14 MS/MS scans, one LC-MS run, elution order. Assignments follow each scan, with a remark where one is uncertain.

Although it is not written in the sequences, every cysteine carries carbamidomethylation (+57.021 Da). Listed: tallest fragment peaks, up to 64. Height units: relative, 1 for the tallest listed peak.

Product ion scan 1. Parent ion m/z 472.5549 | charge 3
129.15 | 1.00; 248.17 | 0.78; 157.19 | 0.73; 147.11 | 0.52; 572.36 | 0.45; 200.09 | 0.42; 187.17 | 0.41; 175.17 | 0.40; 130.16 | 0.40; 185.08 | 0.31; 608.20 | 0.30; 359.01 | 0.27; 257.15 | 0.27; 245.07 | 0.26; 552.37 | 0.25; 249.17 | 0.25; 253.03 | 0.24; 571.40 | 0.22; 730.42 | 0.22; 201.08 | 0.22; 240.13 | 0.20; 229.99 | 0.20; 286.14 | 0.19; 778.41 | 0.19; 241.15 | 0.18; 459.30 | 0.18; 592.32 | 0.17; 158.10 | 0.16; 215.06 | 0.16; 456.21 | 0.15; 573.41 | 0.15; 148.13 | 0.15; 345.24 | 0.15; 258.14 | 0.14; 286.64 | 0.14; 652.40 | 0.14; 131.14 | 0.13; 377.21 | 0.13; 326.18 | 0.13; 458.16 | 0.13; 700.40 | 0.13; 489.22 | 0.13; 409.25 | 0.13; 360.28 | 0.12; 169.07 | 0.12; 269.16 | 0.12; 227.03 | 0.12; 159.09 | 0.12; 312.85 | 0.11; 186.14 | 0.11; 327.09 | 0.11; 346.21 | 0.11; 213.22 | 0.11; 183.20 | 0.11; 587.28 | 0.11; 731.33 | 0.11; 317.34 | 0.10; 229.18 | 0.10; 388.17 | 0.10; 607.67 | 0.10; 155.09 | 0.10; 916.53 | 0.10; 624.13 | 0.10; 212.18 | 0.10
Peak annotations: y1 at 147.11; y2 at 248.17; y6 at 592.32; y8 at 778.41; y9²⁺ at 458.16; y11²⁺ at 552.37; b2 at 185.08; b9²⁺ at 456.21; y1-H2O at 129.15; a2 at 157.19; y3 or b7²⁺ at 377.21
Call: IAQGMHDASGAETK
Conf.: 99%
Chemical formula: C57H94N18O22S; Protein match: AAA+ ATPase domain-containing protein (AB1Y20_002379, A0AB34JAW5)

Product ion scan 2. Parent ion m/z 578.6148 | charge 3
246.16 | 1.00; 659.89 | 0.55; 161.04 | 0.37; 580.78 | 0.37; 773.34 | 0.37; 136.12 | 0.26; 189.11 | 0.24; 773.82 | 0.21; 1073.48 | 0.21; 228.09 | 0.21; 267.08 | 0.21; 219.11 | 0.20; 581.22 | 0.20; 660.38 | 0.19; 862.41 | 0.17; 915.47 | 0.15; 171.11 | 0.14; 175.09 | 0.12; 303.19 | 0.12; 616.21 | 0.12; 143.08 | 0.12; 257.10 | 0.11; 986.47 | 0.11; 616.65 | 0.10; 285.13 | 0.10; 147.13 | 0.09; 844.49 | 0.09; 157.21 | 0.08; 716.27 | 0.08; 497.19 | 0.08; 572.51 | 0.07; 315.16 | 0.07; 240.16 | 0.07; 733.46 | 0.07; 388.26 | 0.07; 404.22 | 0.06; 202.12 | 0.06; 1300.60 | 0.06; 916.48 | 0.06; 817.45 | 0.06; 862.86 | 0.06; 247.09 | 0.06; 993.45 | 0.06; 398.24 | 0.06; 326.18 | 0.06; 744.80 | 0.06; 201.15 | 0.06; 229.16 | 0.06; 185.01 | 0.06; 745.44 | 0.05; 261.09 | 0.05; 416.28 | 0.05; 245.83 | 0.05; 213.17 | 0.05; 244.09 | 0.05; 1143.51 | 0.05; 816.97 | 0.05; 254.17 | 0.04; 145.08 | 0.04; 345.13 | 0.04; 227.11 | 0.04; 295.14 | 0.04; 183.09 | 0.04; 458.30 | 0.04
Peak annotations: y1 at 175.09; y4 at 458.30; y11²⁺ at 580.78; y12²⁺ at 616.21; y13²⁺ at 659.89; y14²⁺ at 716.27; y15³⁺ at 497.19; y16²⁺ at 773.34; y17²⁺ at 816.97; b2 at 189.11; b4 at 303.19; b5 at 416.28; y1-H2O at 157.21; y11-NH3 at 1143.51; y13-H2O at 1300.60; b2-H2O at 171.11; b4-H2O at 285.13; b5-H2O at 398.24; a2 at 161.04; a5 at 388.26; b3-H2O or y2-H2O at 228.09; y2 or b3 at 246.16
Call: TSGGLSAPSSSSTRPDAR
Conf.: 99%
Chemical formula: C68H116N24O29; Protein match: PDZ domain-containing protein (AB1Y20_015345, A0AB34JXF9)

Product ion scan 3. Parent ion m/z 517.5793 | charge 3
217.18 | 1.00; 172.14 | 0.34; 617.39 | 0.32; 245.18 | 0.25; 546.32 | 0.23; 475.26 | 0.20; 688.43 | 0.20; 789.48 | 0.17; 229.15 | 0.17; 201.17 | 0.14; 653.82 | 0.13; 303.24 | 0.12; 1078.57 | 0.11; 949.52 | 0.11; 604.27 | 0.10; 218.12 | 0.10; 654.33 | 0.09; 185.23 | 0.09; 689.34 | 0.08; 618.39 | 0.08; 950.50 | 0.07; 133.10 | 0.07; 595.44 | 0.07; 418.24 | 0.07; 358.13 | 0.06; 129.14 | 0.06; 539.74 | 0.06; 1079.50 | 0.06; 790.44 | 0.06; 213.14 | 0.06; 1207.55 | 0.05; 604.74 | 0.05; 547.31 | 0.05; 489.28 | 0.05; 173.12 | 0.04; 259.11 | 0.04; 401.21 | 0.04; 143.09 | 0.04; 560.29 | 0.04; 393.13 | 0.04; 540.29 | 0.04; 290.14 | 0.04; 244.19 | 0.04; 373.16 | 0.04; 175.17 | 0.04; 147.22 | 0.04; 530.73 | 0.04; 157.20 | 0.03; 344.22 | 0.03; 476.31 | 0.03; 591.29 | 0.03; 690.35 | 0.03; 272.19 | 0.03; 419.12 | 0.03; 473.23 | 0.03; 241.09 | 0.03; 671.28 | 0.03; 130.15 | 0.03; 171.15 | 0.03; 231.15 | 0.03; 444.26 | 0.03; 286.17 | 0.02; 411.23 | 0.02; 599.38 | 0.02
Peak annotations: y1 at 147.22; y2 at 303.24; y3 at 418.24; y4 at 475.26; y5 at 546.32; y6 at 617.39; y7 at 688.43; y8 at 789.48; y9 at 949.52; y10 at 1078.57; y10²⁺ at 539.74; y11 at 1207.55; y11²⁺ at 604.27; y12²⁺ at 653.82; b2 at 245.18; b3 at 344.22; b4 at 473.23; y1-H2O at 129.14; y6-H2O at 599.38; a2 at 217.18; y4 iso1 at 476.31; y5 iso1 at 547.31; y6 iso1 at 618.39; y7 iso1 at 689.34; y8 iso1 at 790.44; y9 iso1 at 950.50; y10 iso1 at 1079.50
Call: MIVEECTAAAGDRK
Conf.: 99%
Chemical formula: C62H107N19O23S2; Protein match: phosphoenolpyruvate carboxylase (AB1Y20_013305, A0AB34IN59)

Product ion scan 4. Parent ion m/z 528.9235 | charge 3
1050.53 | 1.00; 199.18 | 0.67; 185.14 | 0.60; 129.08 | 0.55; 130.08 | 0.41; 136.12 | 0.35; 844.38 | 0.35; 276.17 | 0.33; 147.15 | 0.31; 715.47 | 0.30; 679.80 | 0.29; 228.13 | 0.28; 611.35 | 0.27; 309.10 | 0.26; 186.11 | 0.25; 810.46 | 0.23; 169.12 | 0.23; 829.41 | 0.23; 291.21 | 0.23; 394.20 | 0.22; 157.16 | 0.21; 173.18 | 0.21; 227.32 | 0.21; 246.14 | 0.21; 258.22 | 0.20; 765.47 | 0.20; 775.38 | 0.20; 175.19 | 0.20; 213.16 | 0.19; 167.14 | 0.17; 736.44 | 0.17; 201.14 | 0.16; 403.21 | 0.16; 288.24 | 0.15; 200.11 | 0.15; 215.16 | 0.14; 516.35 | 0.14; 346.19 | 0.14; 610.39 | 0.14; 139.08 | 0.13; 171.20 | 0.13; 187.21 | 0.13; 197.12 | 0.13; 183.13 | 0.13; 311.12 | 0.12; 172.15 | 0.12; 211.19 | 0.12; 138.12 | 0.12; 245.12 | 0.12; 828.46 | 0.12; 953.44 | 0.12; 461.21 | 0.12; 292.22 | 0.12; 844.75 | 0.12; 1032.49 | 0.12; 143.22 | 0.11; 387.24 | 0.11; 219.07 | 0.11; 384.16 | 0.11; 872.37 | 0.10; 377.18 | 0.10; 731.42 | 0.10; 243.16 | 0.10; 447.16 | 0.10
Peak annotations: y1 at 147.15; y2 at 276.17; y8 at 953.44; y9 at 1050.53; y12²⁺ at 679.80; y13²⁺ at 736.44; b2 at 227.32; y1-H2O at 129.08; y2-H2O at 258.22; y3-H2O at 387.24; a2 at 199.18
Call: LLGNHPGSEQFEEK
Conf.: 90%
Chemical formula: C69H105N19O24; Protein match: LOV domain-containing protein (AB1Y20_009768, A0AB34K2J2)

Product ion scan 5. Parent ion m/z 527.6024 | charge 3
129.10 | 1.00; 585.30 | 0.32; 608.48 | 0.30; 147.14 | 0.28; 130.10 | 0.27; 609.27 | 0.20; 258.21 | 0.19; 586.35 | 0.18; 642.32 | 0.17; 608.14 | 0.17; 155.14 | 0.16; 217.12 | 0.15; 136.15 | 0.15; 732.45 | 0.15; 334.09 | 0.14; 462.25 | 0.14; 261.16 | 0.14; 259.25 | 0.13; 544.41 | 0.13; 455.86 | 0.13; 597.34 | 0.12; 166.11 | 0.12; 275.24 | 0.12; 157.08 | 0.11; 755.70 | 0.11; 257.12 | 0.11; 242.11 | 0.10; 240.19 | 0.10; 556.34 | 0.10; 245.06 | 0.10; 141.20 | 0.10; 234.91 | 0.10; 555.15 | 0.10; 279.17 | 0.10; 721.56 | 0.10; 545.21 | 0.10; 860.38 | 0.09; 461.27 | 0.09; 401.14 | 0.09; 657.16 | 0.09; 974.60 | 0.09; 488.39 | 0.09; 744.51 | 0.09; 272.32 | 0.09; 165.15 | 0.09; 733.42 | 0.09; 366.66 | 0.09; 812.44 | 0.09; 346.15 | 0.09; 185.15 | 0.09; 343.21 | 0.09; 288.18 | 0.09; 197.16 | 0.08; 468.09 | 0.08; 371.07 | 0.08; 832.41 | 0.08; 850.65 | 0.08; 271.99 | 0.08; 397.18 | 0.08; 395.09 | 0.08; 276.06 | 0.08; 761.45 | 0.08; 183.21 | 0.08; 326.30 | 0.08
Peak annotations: y1 at 147.14; y2 at 275.24; y4 at 461.27; y5 at 608.48; y6 at 721.56; b2 at 242.11; b5 at 585.30; b6 at 732.45; b6²⁺ at 366.66; b7 at 860.38; y1-H2O at 129.10; y2-NH3 at 258.21; b6 iso1 at 733.42
Call: LKDEVM(ox)QIM(ox)SVQK
Conf.: 99%
Chemical formula: C66H117N17O23S2; Protein match: Small ribosomal subunit protein uS5 (AB1Y20_004069, A0AB34J8R8)

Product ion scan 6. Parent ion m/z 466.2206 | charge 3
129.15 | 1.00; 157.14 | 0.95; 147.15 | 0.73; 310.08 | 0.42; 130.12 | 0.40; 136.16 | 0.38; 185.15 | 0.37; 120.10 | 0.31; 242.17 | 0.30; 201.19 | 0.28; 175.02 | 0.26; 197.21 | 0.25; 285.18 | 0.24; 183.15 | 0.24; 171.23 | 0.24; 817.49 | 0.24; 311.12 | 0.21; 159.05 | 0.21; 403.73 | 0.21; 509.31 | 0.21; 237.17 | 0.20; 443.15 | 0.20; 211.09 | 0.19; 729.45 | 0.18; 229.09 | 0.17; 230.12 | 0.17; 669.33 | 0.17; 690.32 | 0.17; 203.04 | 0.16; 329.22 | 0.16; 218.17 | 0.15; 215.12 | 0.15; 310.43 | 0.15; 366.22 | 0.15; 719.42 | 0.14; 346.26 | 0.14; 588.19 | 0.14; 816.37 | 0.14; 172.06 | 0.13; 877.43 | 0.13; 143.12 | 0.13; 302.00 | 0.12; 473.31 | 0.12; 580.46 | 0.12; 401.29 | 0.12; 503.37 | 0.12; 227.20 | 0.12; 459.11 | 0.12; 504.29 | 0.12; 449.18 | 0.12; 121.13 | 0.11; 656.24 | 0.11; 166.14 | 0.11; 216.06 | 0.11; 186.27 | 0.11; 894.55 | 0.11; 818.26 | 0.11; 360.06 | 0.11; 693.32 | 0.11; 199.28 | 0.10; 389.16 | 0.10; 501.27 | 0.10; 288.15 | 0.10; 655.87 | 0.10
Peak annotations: y1 at 147.15; y2 at 310.08; y5 at 669.33; y6²⁺ at 403.73; b2 at 185.15; y1-H2O at 129.15; a2 at 157.14; a3 at 285.18; imm(F) at 120.10; imm(Y) at 136.16
Call: AIQMFHETEYK
Conf.: 75%

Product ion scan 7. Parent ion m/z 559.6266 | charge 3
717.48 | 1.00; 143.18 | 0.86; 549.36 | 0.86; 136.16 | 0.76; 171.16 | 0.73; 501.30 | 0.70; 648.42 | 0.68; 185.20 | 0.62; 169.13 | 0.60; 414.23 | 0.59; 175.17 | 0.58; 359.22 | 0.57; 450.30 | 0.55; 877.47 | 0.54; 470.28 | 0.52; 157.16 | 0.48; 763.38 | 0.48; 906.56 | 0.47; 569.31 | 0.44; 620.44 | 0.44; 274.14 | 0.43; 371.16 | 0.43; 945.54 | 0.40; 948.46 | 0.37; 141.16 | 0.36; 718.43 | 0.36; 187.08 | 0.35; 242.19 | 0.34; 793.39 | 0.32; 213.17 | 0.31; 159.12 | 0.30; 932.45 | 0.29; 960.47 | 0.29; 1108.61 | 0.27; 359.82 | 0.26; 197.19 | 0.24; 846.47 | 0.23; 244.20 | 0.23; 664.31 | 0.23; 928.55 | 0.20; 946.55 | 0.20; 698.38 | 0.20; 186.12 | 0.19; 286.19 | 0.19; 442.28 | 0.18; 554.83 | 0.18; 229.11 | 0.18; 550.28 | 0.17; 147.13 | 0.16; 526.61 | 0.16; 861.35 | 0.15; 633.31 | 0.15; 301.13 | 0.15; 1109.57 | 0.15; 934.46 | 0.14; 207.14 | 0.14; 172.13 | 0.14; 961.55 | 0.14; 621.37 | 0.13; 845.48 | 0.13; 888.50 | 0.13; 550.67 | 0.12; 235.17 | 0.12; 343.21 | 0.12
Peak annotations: y1 at 175.17; y3 at 450.30; y4 at 549.36; y5 at 620.44; y6 at 717.48; y6²⁺ at 359.22; y8 at 888.50; y9 at 945.54; y10 at 1108.61; y10²⁺ at 554.83; b2 at 197.19; b5 at 470.28; b6 at 569.31; b9 at 846.47; b10 at 960.47; y1-H2O at 157.16; y2-NH3 at 286.19; y9-NH3 at 928.55; a2 at 169.13; a5 at 442.28; imm(Y) at 136.16; y4 iso1 at 550.28; y5 iso1 at 621.37; y6 iso1 at 718.43; y9 iso1 at 946.55; b10 iso1 at 961.55; y10 iso1 at 1109.57
Call: VPSGEVYGGNPAVFKR
Conf.: 99%
Chemical formula: C76H117N21O22; Protein match: Gamma carbonic anhydrase (AB1Y20_008146, A0AB34IU48)

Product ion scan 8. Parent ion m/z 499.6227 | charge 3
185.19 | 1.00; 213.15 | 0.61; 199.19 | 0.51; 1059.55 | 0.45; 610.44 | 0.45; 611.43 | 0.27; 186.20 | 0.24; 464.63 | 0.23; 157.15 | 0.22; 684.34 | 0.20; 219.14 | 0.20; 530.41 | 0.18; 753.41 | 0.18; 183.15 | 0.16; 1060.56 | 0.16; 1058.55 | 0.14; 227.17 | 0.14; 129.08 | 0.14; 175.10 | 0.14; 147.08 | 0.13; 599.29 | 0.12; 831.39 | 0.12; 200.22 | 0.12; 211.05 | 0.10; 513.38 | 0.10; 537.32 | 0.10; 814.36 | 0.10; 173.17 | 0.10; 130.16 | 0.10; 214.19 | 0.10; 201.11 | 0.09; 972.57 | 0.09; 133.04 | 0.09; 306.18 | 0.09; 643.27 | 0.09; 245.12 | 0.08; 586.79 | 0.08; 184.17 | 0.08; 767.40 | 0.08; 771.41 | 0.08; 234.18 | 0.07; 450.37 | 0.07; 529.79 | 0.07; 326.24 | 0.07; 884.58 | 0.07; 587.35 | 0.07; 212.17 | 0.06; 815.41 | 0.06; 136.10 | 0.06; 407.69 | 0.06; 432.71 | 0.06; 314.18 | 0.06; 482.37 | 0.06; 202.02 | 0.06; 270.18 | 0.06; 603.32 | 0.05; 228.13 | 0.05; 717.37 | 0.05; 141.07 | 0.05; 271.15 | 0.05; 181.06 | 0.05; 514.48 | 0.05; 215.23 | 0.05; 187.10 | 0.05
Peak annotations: y1 at 147.08; y4 at 513.38; y5 at 610.44; y7 at 884.58; y9 at 1058.55; y9²⁺ at 529.79; y10²⁺ at 586.79; y11²⁺ at 643.27; b2 at 213.15; b3 at 326.24; y1-H2O at 129.08; y6-NH3 at 753.41; a2 at 185.19
Call: LVLISSNCPPLRK
Conf.: 99%
Chemical formula: C66H117N19O18S; Protein match: Ribosomal protein eL8/eL30/eS12/Gadd45 domain-containing protein (AB1Y20_007858, A0AB34IT12)

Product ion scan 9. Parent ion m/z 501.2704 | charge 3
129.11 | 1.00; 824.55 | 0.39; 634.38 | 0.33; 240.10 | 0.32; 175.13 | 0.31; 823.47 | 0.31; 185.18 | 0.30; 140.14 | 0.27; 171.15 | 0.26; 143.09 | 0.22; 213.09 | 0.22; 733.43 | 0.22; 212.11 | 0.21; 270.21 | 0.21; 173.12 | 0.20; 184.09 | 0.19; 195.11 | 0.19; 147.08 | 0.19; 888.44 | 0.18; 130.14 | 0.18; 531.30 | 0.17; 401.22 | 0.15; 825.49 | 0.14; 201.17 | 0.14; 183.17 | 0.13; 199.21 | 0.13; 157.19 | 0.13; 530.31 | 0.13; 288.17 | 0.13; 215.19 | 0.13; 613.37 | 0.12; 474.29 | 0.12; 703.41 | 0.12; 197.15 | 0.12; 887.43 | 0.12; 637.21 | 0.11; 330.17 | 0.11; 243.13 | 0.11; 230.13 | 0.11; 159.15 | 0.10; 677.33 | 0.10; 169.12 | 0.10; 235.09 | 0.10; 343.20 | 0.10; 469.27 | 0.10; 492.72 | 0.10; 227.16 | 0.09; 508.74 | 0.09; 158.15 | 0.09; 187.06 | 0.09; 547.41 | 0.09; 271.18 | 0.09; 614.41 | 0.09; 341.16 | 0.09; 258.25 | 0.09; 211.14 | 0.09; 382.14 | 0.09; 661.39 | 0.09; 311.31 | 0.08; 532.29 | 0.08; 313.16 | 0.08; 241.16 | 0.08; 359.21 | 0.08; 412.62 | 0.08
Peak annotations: y1 at 175.13; y2 at 288.17; y3 at 401.22; y4 at 530.31; y5 at 677.33; y7 at 887.43; y11²⁺ at 637.21; b2 at 230.13; b2-H2O at 212.11; b2-NH3 at 213.09; b4-NH3 at 341.16; b5-H2O at 469.27; y2-H2O or b3-NH3 at 270.21
Call: QTGAEKPLM(ox)EILR
Conf.: 99%
Chemical formula: C64H112N18O21S; Protein match: Uncharacterized protein (AB1Y20_005533, A0AB34J6U4)

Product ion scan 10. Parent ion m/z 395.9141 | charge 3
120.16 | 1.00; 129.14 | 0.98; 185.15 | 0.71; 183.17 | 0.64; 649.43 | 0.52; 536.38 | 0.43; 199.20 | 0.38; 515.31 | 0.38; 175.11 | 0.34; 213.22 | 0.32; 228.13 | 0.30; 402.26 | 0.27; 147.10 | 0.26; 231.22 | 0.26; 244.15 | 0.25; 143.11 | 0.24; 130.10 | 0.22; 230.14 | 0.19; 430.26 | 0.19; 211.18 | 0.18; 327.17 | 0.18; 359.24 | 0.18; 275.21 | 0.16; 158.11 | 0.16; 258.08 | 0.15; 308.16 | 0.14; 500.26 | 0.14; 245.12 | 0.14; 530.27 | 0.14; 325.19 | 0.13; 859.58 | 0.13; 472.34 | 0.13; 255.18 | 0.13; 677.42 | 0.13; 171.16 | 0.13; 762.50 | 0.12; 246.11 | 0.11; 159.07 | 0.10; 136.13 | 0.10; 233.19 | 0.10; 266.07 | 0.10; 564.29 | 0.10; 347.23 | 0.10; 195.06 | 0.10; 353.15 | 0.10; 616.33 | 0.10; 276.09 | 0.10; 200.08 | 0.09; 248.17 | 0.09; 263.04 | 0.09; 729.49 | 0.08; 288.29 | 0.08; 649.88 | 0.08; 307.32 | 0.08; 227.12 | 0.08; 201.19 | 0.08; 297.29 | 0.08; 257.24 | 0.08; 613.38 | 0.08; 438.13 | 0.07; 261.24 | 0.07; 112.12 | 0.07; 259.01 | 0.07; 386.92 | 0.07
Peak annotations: nothing assigned
Call: not identified

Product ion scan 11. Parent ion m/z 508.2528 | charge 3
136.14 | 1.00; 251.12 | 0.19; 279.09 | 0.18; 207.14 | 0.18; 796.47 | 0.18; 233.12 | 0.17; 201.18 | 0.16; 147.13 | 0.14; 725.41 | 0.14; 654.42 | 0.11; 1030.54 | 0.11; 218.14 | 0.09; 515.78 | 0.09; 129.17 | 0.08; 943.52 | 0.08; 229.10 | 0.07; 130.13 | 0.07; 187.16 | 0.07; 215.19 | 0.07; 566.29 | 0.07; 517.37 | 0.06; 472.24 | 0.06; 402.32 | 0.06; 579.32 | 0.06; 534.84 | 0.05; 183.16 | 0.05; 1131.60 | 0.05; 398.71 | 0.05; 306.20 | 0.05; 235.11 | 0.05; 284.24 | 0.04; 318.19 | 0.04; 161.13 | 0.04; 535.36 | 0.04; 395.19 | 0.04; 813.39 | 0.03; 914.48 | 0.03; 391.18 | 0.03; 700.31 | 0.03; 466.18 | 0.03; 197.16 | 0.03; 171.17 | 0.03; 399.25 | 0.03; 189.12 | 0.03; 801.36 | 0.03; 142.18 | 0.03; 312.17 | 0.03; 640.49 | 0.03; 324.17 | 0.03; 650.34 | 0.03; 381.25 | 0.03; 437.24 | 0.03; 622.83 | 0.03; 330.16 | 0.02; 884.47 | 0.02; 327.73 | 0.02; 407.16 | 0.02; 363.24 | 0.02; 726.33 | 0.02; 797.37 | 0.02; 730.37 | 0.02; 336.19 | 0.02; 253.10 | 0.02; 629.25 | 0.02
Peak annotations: y1 at 147.13; y2 at 218.14; y4 at 402.32; y5 at 517.37; y6 at 654.42; y6²⁺ at 327.73; y7 at 725.41; y7²⁺ at 363.24; y8 at 796.47; y8²⁺ at 398.71; y9 at 943.52; y9²⁺ at 472.24; y10 at 1030.54; y10²⁺ at 515.78; y11 at 1131.60; y11²⁺ at 566.29; y12²⁺ at 622.83; b2 at 279.09; y1-H2O at 129.17; y2-NH3 at 201.18; a2 at 251.12; imm(Y) at 136.14; y7 iso1 at 726.33; y8 iso1 at 797.37
Call: YDLTSFAAHDALAK
Conf.: 99%
Chemical formula: C69H103N17O22; Protein match: Uncharacterized protein (AB1Y20_009329, A0AB34K0E6)

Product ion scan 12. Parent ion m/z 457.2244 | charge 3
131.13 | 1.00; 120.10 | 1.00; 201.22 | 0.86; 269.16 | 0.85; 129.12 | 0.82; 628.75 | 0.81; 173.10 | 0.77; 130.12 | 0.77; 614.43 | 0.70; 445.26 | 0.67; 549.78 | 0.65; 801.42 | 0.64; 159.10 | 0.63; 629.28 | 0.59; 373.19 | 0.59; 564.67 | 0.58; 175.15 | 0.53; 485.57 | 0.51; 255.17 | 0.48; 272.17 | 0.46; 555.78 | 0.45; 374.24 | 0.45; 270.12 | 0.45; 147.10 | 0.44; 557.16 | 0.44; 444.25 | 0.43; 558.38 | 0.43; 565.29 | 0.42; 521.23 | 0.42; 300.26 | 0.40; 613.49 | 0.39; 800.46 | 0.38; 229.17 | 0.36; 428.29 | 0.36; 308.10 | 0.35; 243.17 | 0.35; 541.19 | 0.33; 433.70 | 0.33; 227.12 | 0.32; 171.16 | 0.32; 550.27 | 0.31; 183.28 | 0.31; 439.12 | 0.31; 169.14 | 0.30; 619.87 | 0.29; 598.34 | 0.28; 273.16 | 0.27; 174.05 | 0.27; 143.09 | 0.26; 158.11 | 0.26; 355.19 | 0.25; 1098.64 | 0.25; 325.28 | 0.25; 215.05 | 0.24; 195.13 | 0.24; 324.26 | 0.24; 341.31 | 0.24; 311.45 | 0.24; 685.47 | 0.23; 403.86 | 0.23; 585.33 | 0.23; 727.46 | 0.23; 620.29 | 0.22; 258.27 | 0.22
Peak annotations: nothing assigned
Call: not identified

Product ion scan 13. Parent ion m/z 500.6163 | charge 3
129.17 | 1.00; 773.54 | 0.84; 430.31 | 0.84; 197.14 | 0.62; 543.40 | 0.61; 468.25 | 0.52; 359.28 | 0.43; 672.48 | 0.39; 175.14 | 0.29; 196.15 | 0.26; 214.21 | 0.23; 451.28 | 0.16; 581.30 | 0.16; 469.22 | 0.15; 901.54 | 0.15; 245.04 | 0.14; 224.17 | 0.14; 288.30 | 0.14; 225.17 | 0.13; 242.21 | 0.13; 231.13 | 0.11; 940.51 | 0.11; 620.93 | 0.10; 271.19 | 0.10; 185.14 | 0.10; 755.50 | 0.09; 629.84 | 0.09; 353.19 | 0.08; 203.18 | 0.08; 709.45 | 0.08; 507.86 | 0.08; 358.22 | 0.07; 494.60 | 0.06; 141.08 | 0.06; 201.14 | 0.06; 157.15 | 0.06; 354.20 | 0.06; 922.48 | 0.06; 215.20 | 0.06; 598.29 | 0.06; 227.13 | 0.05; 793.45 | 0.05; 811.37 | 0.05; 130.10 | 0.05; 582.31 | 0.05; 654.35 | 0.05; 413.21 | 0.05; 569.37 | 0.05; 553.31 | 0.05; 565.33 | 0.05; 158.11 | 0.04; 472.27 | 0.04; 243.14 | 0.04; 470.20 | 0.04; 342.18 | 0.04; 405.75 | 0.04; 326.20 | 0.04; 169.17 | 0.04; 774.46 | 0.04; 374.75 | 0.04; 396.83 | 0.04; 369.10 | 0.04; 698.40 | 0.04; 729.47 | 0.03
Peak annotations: y1 at 175.14; y2 at 288.30; y3 at 359.28; y4 at 430.31; y5 at 543.40; y6 at 672.48; y7 at 773.54; y8 at 901.54; y8²⁺ at 451.28; y9²⁺ at 507.86; y10²⁺ at 565.33; y11²⁺ at 629.84; b2 at 242.21; y1-H2O at 157.15; y2-NH3 at 271.19; y7-H2O at 755.50; y11-H2O²⁺ at 620.93; b2-H2O at 224.17; b3-H2O at 353.19; b4-H2O at 468.25; b5-H2O at 581.30; b6-H2O at 709.45; b8-NH3 at 940.51; a2 at 214.21; y7 iso1 at 774.46
Call: QLEDLKTELAALR
Conf.: 99%
Chemical formula: C65H114N18O22; Protein match: 60S ribosomal protein L35 (AB1Y20_022697, A0AB34JJK4)

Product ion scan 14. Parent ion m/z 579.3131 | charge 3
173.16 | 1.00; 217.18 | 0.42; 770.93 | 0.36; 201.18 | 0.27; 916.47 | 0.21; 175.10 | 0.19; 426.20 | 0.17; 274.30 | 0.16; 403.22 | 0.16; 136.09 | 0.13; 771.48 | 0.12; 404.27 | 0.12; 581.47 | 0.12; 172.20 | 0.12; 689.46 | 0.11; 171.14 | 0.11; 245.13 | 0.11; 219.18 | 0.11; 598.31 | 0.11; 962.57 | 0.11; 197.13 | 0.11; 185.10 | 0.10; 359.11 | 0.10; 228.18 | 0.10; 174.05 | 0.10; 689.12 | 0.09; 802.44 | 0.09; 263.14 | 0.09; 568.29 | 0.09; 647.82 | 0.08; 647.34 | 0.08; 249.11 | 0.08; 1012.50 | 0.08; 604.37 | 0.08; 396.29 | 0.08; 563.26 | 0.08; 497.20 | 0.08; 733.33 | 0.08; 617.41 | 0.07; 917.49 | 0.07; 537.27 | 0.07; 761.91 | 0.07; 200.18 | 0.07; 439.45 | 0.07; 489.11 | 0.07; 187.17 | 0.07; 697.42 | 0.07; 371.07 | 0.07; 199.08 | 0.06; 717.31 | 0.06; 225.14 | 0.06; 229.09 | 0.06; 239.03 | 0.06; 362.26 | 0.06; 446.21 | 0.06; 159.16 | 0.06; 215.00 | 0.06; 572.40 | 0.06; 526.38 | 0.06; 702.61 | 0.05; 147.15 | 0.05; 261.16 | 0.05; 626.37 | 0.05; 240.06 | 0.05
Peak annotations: y1 at 175.10; b2 at 185.10; b5 at 426.20; y2-NH3 at 215.00; y4²⁺ or b6²⁺ at 249.11
Call: LALAGADLSRRDQHGR
Conf.: 50%

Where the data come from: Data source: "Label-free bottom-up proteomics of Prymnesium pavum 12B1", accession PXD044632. The sample was sourced from Prymnesium parvum. Sample details: strain: 12B1; material: lyophilized cell pellet; extract: tryptic peptides (urea/SDS lysate). Protease used: trypsin. Fragmentation was carried out by HCD, with Orbitrap Fusion as the instrument. Low-resolution MS/MS; allow 0.5 m/z on fragment masses.